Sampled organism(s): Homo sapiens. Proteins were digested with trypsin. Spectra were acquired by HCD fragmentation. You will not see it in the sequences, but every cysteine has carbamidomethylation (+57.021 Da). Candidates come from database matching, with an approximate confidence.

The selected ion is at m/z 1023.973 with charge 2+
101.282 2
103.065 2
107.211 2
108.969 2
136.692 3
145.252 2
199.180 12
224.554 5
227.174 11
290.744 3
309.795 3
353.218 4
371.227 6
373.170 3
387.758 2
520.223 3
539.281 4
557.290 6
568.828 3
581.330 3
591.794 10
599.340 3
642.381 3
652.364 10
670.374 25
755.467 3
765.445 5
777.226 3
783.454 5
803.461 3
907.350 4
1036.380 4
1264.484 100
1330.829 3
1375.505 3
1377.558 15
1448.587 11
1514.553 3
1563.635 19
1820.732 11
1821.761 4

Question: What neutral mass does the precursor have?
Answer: A neutral mass of 2045.931 Da follows from (m/z − 1.00728) × 2.

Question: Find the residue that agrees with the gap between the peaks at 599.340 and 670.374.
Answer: The match is alanine (A): gap 71.034, residue mass 71.037.

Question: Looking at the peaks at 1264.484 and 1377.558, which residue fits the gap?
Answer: Measured gap 113.074 versus residue mass 113.084: a match to leucine or isoleucine (L/I).

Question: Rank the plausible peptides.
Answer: ILGSLDALPMEEEEEEDK
Confidence: 99%

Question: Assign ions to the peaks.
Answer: y4 at 520.223, y7 at 907.350, y8 at 1036.380, y10 at 1264.484, y11 at 1377.558, y12 at 1448.587, y13 at 1563.635, b2 at 227.174, b4 at 371.227, b6 at 599.340, b7 at 670.374, b8 at 783.454, y3-18 at 373.170, b4-18 at 353.218, b6-18 at 581.330, b7-18 at 652.364, b8-18 at 765.445, a2 at 199.180, a7 at 642.381, a8 at 755.467

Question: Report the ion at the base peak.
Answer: The ion y10 accounts for m/z 1264.484: the last 10 residues (PMEEEEEEDK), charge 1+.

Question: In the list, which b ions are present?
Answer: b2, b4, b6, b7 and b8.